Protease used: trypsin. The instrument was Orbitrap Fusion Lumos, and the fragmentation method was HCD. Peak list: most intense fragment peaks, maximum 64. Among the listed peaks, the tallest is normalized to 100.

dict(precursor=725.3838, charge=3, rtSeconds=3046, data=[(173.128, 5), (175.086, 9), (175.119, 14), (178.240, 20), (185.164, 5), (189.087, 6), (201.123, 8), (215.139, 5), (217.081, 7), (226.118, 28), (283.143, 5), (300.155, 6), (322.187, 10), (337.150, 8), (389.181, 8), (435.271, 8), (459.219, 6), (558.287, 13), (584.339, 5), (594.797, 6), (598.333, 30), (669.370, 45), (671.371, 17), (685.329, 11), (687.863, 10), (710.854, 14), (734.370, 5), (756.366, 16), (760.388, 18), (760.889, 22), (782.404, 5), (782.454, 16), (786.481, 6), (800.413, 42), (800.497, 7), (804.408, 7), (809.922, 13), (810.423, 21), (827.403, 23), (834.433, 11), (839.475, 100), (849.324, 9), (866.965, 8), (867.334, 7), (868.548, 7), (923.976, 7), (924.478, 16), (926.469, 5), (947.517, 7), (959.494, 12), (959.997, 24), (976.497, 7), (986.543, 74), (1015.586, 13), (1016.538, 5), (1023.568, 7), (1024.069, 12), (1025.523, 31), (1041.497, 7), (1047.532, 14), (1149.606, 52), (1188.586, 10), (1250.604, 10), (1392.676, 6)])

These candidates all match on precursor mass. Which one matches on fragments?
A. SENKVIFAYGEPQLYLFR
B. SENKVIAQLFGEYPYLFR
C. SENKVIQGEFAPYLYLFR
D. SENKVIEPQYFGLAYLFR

The answer is D, SENKVIEPQYFGLAYLFR.

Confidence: confident, 99%
Peak identities:
175.119: y1
189.087: a2
217.081: b2
226.118: internal PQ
322.187: y2
389.181: internal PQY
435.271: y3
459.219: b4
558.287: b5
594.797: b10++
598.333: y4
669.370: y5
671.371: b6
687.863: y11++
782.404: b7-H2O
782.454: y6
800.413: b7
839.475: y7
986.543: y8
1025.523: b9
1149.606: y9
1188.586: b10
1392.676: b12